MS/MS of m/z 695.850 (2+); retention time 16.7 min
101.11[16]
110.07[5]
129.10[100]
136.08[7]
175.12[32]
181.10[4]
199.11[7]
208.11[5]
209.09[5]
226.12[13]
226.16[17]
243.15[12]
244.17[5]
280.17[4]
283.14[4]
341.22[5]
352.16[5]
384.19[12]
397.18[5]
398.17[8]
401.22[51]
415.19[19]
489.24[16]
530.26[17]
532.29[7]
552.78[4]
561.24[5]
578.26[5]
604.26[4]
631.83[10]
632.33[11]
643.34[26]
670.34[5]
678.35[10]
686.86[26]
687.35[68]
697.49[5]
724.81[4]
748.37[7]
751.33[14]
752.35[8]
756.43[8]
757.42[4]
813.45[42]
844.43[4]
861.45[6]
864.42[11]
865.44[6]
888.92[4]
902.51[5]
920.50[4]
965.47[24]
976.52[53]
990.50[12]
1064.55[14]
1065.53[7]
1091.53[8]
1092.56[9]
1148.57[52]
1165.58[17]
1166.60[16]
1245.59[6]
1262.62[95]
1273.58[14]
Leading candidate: KNGDYGLLEPER (90%)
Modified residues: none
Elemental formula: C60H95N17O21
Monoisotopic mass: 1389.6888 Da
Bonds covered: 10 of 11
Species: Acididesulfobacillus acetoxydans
Measured neutral mass: 1389.685 Da
Order not fixed by the main ion series: P10-E11
Matched peaks:
101.11[16] [a1]
110.07[5] [unknown]
129.10[100] [unknown]
136.08[7] [imm Y]
175.12[32] [y1]
181.10[4] [unknown]
199.11[7] [unknown]
208.11[5] [unknown]
209.09[5] [unknown]
226.12[13] [b2-NH3]
226.16[17] [unknown]
243.15[12] [b2]
244.17[5] [unknown]
280.17[4] [unknown]
283.14[4] [b3-NH3]
341.22[5] [unknown]
352.16[5] [unknown]
384.19[12] [y3-NH3]
397.18[5] [b4-H2O]
398.17[8] [b4-NH3]
401.22[51] [y3]
415.19[19] [b4]
489.24[16] [unknown]
530.26[17] [y4]
532.29[7] [unknown]
552.78[4] [unknown]
561.24[5] [b5-NH3]
578.26[5] [b5]
604.26[4] [unknown]
631.83[10] [unknown]
632.33[11] [unknown]
643.34[26] [y5]
670.34[5] [unknown]
678.35[10] [unknown]
686.86[26] [precursor-H2O^2]
687.35[68] [precursor-NH3^2]
697.49[5] [unknown]
724.81[4] [unknown]
748.37[7] [b7]
751.33[14] [unknown]
752.35[8] [unknown]
756.43[8] [y6]
757.42[4] [unknown]
813.45[42] [y7]
844.43[4] [b8-NH3]
861.45[6] [b8]
864.42[11] [unknown]
865.44[6] [unknown]
888.92[4] [unknown]
902.51[5] [unknown]
920.50[4] [unknown]
965.47[24] [unknown]
976.52[53] [y8]
990.50[12] [b9]
1064.55[14] [unknown]
1065.53[7] [unknown]
1091.53[8] [y9]
1092.56[9] [unknown]
1148.57[52] [y10]
1165.58[17] [unknown]
1166.60[16] [unknown]
1245.59[6] [y11-NH3]
1262.62[95] [y11]
1273.58[14] [unknown]
Probable co-eluting peptide: KPTVTLFDGQER/2 at m/z 695.88, with b2 226.16, y4 489.24, y7 864.42, b8 902.51, y8 965.47, y9 1064.55

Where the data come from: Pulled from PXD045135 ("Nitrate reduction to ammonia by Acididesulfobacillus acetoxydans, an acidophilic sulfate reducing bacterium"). Source organism: Acididesulfobacillus acetoxydans. Sample details: strain: DSM 29876; material: cells; medium: anoxic basal medium with glycerol and yeast extract; time: mid-exponential phase; treatment: nitrate as electron acceptor (20 mM nitrate). Proteolysis was carried out with trypsin. Recorded with HCD fragmentation (instrument: Orbitrap Exploris 480).